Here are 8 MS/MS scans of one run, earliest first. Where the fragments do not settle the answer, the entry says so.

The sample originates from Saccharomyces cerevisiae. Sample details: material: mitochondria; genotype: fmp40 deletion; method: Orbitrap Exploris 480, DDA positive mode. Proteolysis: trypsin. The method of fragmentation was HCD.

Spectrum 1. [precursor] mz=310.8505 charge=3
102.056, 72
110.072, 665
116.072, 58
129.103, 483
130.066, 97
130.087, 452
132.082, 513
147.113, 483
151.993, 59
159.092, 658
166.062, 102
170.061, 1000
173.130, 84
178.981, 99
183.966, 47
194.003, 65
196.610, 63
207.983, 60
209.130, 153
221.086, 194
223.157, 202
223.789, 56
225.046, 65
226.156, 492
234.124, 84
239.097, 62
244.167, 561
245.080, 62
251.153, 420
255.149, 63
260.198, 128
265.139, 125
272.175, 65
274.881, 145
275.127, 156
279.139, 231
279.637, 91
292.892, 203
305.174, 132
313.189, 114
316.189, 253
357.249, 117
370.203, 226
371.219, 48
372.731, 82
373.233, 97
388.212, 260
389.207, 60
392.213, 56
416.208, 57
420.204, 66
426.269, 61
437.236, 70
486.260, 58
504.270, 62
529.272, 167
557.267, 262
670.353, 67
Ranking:
- WLHHLPK, 0.99
Mods: none
What each peak is:
102.056, 72 "?"
110.072, 665 "imm H"
116.072, 58 "?"
129.103, 483 "y1-H2O"
130.066, 97 "?"
130.087, 452 "y1-NH3"
132.082, 513 "?"
147.113, 483 "y1"
151.993, 59 "?"
159.092, 658 "imm W"
166.062, 102 "?"
170.061, 1000 "?"
173.130, 84 "?"
178.981, 99 "?"
183.966, 47 "?"
194.003, 65 "?"
196.610, 63 "?"
207.983, 60 "?"
209.130, 153 "?"
221.086, 194 "?"
223.157, 202 "?"
223.789, 56 "?"
225.046, 65 "?"
226.156, 492 "y2-H2O"
234.124, 84 "?"
239.097, 62 "?"
244.167, 561 "y2"
245.080, 62 "?"
251.153, 420 "?"
255.149, 63 "?"
260.198, 128 "?"
265.139, 125 "?"
272.175, 65 "a2"
274.881, 145 "?"
275.127, 156 "?"
279.139, 231 "?"
279.637, 91 "?"
292.892, 203 "?"
305.174, 132 "p-NH3^3"
313.189, 114 "?"
316.189, 253 "y5^2"
357.249, 117 "y3"
370.203, 226 "?"
371.219, 48 "?"
372.731, 82 "y6^2"
373.233, 97 "?"
388.212, 260 "internal-LHH"
389.207, 60 "?"
392.213, 56 "?"
416.208, 57 "?"
420.204, 66 "?"
426.269, 61 "?"
437.236, 70 "b3"
486.260, 58 "?"
504.270, 62 "?"
529.272, 167 "?"
557.267, 262 "?"
670.353, 67 "?"

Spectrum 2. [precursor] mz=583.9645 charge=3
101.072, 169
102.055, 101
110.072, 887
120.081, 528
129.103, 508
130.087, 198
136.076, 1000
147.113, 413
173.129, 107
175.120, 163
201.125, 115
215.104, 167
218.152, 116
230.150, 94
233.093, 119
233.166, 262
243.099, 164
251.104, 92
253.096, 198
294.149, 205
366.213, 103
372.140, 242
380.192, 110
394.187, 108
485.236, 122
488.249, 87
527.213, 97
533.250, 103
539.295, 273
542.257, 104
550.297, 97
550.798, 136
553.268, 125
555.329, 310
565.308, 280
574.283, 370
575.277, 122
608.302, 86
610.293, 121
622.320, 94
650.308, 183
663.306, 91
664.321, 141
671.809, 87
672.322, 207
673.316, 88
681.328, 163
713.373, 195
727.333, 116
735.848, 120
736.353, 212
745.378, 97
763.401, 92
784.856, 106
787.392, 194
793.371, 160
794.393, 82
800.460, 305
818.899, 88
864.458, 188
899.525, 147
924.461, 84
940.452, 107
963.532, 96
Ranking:
- IFHDHHVTVEQLM[+15.9949]K, 0.99
Mods: oxidation on M13
What each peak is:
101.072, 169 "imm Q"
102.055, 101 "imm E"
110.072, 887 "imm H"
120.081, 528 "imm F"
129.103, 508 "y1-H2O"
130.087, 198 "y1-NH3"
136.076, 1000 "?"
147.113, 413 "y1"
173.129, 107 "?"
175.120, 163 "?"
201.125, 115 "?"
215.104, 167 "?"
218.152, 116 "?"
230.150, 94 "y2-CH4SO"
233.093, 119 "?"
233.166, 262 "a2"
243.099, 164 "?"
251.104, 92 "?"
253.096, 198 "?"
294.149, 205 "y2"
366.213, 103 "?"
372.140, 242 "?"
380.192, 110 "?"
394.187, 108 "b6^2"
485.236, 122 "b8-H2O^2"
488.249, 87 "?"
527.213, 97 "internal-HDHH"
533.250, 103 "?"
539.295, 273 "?"
542.257, 104 "?"
550.297, 97 "?"
550.798, 136 "y9^2"
553.268, 125 "?"
555.329, 310 "?"
565.308, 280 "?"
574.283, 370 "?"
575.277, 122 "?"
608.302, 86 "b10^2"
610.293, 121 "?"
622.320, 94 "?"
650.308, 183 "b5"
663.306, 91 "?"
664.321, 141 "y5"
671.809, 87 "?"
672.322, 207 "b11^2"
673.316, 88 "?"
681.328, 163 "?"
713.373, 195 "y12-CH4SO^2"
727.333, 116 "?"
735.848, 120 "?"
736.353, 212 "y12-H2O^2"
745.378, 97 "y12^2"
763.401, 92 "y6"
784.856, 106 "?"
787.392, 194 "?"
793.371, 160 "b13-H2O^2"
794.393, 82 "?"
800.460, 305 "y7-CH4SO"
818.899, 88 "y13^2"
864.458, 188 "y7"
899.525, 147 "y8-CH4SO"
924.461, 84 "?"
940.452, 107 "?"
963.532, 96 "y8"

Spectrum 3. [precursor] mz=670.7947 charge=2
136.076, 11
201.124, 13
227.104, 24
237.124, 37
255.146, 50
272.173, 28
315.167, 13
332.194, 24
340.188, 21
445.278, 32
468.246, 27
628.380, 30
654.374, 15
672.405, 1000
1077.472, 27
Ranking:
- TYSDSNSYTFR, 0.60
What each peak is:
136.076, 11 "imm Y"
201.124, 13 "?"
227.104, 24 "?"
237.124, 37 "a2"
255.146, 50 "?"
272.173, 28 "?"
315.167, 13 "?"
332.194, 24 "?"
340.188, 21 "?"
445.278, 32 "?"
468.246, 27 "?"
628.380, 30 "?"
654.374, 15 "?"
672.405, 1000 "?"
1077.472, 27 "?"

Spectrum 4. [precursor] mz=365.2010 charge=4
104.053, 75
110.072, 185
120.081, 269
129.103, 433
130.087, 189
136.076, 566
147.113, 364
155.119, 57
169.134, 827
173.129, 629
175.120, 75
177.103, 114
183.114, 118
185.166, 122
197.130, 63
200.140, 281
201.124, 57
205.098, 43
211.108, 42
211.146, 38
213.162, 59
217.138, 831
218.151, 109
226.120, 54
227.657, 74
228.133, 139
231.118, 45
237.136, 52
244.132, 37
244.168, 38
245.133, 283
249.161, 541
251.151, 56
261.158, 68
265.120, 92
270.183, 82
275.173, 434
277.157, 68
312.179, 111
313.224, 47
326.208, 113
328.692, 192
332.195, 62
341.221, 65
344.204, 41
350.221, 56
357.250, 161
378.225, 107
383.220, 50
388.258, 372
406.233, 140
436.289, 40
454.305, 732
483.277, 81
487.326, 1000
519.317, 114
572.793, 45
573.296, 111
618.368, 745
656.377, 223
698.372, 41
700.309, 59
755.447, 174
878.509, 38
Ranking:
- LSIGFDKDHIANK, 0.90
Mods: none
What each peak is:
104.053, 75 "?"
110.072, 185 "imm H"
120.081, 269 "imm F"
129.103, 433 "y1-H2O"
130.087, 189 "y1-NH3"
136.076, 566 "?"
147.113, 364 "y1"
155.119, 57 "?"
169.134, 827 "?"
173.129, 629 "a2"
175.120, 75 "?"
177.103, 114 "?"
183.114, 118 "b2-H2O"
185.166, 122 "?"
197.130, 63 "?"
200.140, 281 "?"
201.124, 57 "b2"
205.098, 43 "?"
211.108, 42 "?"
211.146, 38 "?"
213.162, 59 "?"
217.138, 831 "?"
218.151, 109 "?"
226.120, 54 "?"
227.657, 74 "?"
228.133, 139 "?"
231.118, 45 "?"
237.136, 52 "?"
244.132, 37 "y2-NH3"
244.168, 38 "?"
245.133, 283 "?"
249.161, 541 "?"
251.151, 56 "?"
261.158, 68 "y2"
265.120, 92 "?"
270.183, 82 "?"
275.173, 434 "?"
277.157, 68 "?"
312.179, 111 "?"
313.224, 47 "?"
326.208, 113 "?"
328.692, 192 "?"
332.195, 62 "y3"
341.221, 65 "?"
344.204, 41 "?"
350.221, 56 "?"
357.250, 161 "?"
378.225, 107 "?"
383.220, 50 "?"
388.258, 372 "?"
406.233, 140 "?"
436.289, 40 "?"
454.305, 732 "?"
483.277, 81 "?"
487.326, 1000 "?"
519.317, 114 "?"
572.793, 45 "y10^2"
573.296, 111 "?"
618.368, 745 "?"
656.377, 223 "?"
698.372, 41 "?"
700.309, 59 "?"
755.447, 174 "?"
878.509, 38 "?"

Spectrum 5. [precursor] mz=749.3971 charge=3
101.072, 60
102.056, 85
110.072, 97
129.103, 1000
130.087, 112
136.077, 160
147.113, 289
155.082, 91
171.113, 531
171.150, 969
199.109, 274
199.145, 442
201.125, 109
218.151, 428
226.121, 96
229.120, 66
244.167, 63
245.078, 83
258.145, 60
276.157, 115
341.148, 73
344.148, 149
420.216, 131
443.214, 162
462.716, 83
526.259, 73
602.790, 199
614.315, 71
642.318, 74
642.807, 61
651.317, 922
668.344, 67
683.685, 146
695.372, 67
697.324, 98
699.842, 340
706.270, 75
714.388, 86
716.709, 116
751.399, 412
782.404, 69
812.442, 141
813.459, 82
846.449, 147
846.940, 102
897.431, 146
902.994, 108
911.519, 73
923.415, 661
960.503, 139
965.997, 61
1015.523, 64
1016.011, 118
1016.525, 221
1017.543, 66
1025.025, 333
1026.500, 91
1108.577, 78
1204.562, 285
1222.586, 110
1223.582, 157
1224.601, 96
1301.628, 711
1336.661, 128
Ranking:
- VVEDLKQVLGNKPENYSDAK, 0.99
Mods: none
What each peak is:
101.072, 60 "imm Q"
102.056, 85 "imm E"
110.072, 97 "?"
129.103, 1000 "y1-H2O"
130.087, 112 "y1-NH3"
136.077, 160 "imm Y"
147.113, 289 "y1"
155.082, 91 "?"
171.113, 531 "?"
171.150, 969 "a2"
199.109, 274 "?"
199.145, 442 "b2"
201.125, 109 "y2-NH3"
218.151, 428 "y2"
226.121, 96 "?"
229.120, 66 "?"
244.167, 63 "?"
245.078, 83 "?"
258.145, 60 "?"
276.157, 115 "?"
341.148, 73 "internal-PEN"
344.148, 149 "internal-VED"
420.216, 131 "y4"
443.214, 162 "b4"
462.716, 83 "?"
526.259, 73 "y9^2"
602.790, 199 "y11-H2O^2"
614.315, 71 "?"
642.318, 74 "?"
642.807, 61 "?"
651.317, 922 "?"
668.344, 67 "?"
683.685, 146 "?"
695.372, 67 "?"
697.324, 98 "y6"
699.842, 340 "?"
706.270, 75 "internal-PENYSD"
714.388, 86 "?"
716.709, 116 "?"
751.399, 412 "?"
782.404, 69 "?"
812.442, 141 "b7"
813.459, 82 "?"
846.449, 147 "?"
846.940, 102 "?"
897.431, 146 "?"
902.994, 108 "?"
911.519, 73 "b8"
923.415, 661 "y8"
960.503, 139 "?"
965.997, 61 "?"
1015.523, 64 "y18-H2O^2"
1016.011, 118 "y18-NH3^2"
1016.525, 221 "?"
1017.543, 66 "?"
1025.025, 333 "?"
1026.500, 91 "?"
1108.577, 78 "?"
1204.562, 285 "y11-H2O"
1222.586, 110 "y11"
1223.582, 157 "y11+i"
1224.601, 96 "?"
1301.628, 711 "?"
1336.661, 128 "?"

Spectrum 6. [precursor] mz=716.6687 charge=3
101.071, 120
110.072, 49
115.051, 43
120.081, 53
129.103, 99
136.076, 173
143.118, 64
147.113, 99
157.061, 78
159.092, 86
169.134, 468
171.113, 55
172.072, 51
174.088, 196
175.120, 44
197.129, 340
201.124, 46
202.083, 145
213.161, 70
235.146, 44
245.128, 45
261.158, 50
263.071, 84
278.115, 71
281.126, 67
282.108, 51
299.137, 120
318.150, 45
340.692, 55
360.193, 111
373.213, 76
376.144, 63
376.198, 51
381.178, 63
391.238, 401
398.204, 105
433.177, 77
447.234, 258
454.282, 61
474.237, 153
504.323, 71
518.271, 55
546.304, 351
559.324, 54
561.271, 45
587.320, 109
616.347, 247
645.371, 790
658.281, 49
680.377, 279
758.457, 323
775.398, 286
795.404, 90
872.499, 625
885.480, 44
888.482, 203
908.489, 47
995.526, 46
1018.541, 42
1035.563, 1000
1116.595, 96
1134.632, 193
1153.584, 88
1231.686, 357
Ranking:
- GNQSM[+15.9949]FWQGTSLDPEHGIK, 0.90
Mods: oxidation on M5
What each peak is:
101.071, 120 "imm Q"
110.072, 49 "imm H"
115.051, 43 "?"
120.081, 53 "imm F"
129.103, 99 "y1-H2O"
136.076, 173 "?"
143.118, 64 "?"
147.113, 99 "y1"
157.061, 78 "?"
159.092, 86 "imm W"
169.134, 468 "?"
171.113, 55 "?"
172.072, 51 "b2"
174.088, 196 "?"
175.120, 44 "?"
197.129, 340 "?"
201.124, 46 "?"
202.083, 145 "?"
213.161, 70 "?"
235.146, 44 "?"
245.128, 45 "?"
261.158, 50 "?"
263.071, 84 "?"
278.115, 71 "?"
281.126, 67 "?"
282.108, 51 "?"
299.137, 120 "?"
318.150, 45 "?"
340.692, 55 "y6^2"
360.193, 111 "?"
373.213, 76 "?"
376.144, 63 "?"
376.198, 51 "?"
381.178, 63 "?"
391.238, 401 "?"
398.204, 105 "y7^2"
433.177, 77 "?"
447.234, 258 "?"
454.282, 61 "y4"
474.237, 153 "?"
504.323, 71 "?"
518.271, 55 "?"
546.304, 351 "?"
559.324, 54 "?"
561.271, 45 "?"
587.320, 109 "?"
616.347, 247 "?"
645.371, 790 "?"
658.281, 49 "?"
680.377, 279 "y6"
758.457, 323 "?"
775.398, 286 "?"
795.404, 90 "y7"
872.499, 625 "?"
885.480, 44 "?"
888.482, 203 "?"
908.489, 47 "y8"
995.526, 46 "y9"
1018.541, 42 "?"
1035.563, 1000 "?"
1116.595, 96 "?"
1134.632, 193 "?"
1153.584, 88 "y11"
1231.686, 357 "?"

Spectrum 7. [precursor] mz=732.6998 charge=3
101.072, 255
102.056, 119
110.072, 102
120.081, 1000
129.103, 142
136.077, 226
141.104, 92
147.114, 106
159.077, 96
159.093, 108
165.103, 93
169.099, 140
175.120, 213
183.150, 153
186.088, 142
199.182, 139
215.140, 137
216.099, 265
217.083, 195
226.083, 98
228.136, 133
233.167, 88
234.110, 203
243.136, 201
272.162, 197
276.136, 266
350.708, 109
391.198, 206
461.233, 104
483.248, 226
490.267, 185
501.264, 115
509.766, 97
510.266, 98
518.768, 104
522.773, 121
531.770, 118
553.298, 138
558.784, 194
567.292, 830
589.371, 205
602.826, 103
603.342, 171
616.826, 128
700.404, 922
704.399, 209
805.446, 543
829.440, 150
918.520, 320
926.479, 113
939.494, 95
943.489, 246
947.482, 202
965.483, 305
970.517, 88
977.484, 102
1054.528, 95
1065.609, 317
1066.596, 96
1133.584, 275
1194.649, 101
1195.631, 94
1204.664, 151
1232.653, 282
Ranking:
- ANFQFQEIFQNEPIVSER, 0.90
Mods: none
What each peak is:
101.072, 255 "imm Q"
102.056, 119 "imm E"
110.072, 102 "?"
120.081, 1000 "imm F"
129.103, 142 "?"
136.077, 226 "?"
141.104, 92 "?"
147.114, 106 "?"
159.077, 96 "?"
159.093, 108 "?"
165.103, 93 "?"
169.099, 140 "?"
175.120, 213 "y1"
183.150, 153 "?"
186.088, 142 "b2"
199.182, 139 "?"
215.140, 137 "?"
216.099, 265 "?"
217.083, 195 "?"
226.083, 98 "?"
228.136, 133 "?"
233.167, 88 "?"
234.110, 203 "?"
243.136, 201 "?"
272.162, 197 "?"
276.136, 266 "?"
350.708, 109 "y6^2"
391.198, 206 "y3"
461.233, 104 "?"
483.248, 226 "?"
490.267, 185 "y4"
501.264, 115 "?"
509.766, 97 "?"
510.266, 98 "?"
518.768, 104 "?"
522.773, 121 "?"
531.770, 118 "?"
553.298, 138 "?"
558.784, 194 "?"
567.292, 830 "?"
589.371, 205 "?"
602.826, 103 "?"
603.342, 171 "y5"
616.826, 128 "?"
700.404, 922 "y6"
704.399, 209 "?"
805.446, 543 "?"
829.440, 150 "y7"
918.520, 320 "?"
926.479, 113 "y8-NH3"
939.494, 95 "?"
943.489, 246 "y8"
947.482, 202 "?"
965.483, 305 "?"
970.517, 88 "?"
977.484, 102 "?"
1054.528, 95 "y9-NH3"
1065.609, 317 "?"
1066.596, 96 "?"
1133.584, 275 "?"
1194.649, 101 "?"
1195.631, 94 "?"
1204.664, 151 "?"
1232.653, 282 "?"

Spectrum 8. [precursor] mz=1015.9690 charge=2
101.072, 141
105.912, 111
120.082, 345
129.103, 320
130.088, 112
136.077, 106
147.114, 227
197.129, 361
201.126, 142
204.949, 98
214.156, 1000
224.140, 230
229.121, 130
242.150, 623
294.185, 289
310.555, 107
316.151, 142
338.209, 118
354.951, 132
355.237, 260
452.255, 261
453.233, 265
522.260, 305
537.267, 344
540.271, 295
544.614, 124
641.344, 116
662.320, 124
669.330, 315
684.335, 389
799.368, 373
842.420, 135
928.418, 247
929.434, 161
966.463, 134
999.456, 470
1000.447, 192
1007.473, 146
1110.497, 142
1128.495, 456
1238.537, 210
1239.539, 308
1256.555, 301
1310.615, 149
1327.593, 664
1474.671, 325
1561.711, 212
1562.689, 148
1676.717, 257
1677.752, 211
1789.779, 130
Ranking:
- QLLDSFAQEAEDFNEFK, 0.90
Mods: none
What each peak is:
101.072, 141 "a1"
105.912, 111 "?"
120.082, 345 "imm F"
129.103, 320 "y1-H2O"
130.088, 112 "y1-NH3"
136.077, 106 "?"
147.114, 227 "y1"
197.129, 361 "?"
201.126, 142 "internal-LD-CO"
204.949, 98 "?"
214.156, 1000 "a2"
224.140, 230 "b2-H2O"
229.121, 130 "internal-LD"
242.150, 623 "b2"
294.185, 289 "y2"
310.555, 107 "?"
316.151, 142 "internal-LDS"
338.209, 118 "b3-NH3"
354.951, 132 "?"
355.237, 260 "b3"
452.255, 261 "b4-H2O"
453.233, 265 "b4-NH3"
522.260, 305 "?"
537.267, 344 "y4"
540.271, 295 "b5-NH3"
544.614, 124 "?"
641.344, 116 "?"
662.320, 124 "?"
669.330, 315 "?"
684.335, 389 "y5"
799.368, 373 "y6"
842.420, 135 "?"
928.418, 247 "y7"
929.434, 161 "?"
966.463, 134 "?"
999.456, 470 "y8"
1000.447, 192 "?"
1007.473, 146 "p-NH3^2"
1110.497, 142 "y9-H2O"
1128.495, 456 "y9"
1238.537, 210 "y10-H2O"
1239.539, 308 "y10-NH3"
1256.555, 301 "y10"
1310.615, 149 "?"
1327.593, 664 "y11"
1474.671, 325 "y12"
1561.711, 212 "y13"
1562.689, 148 "?"
1676.717, 257 "y14"
1677.752, 211 "?"
1789.779, 130 "y15"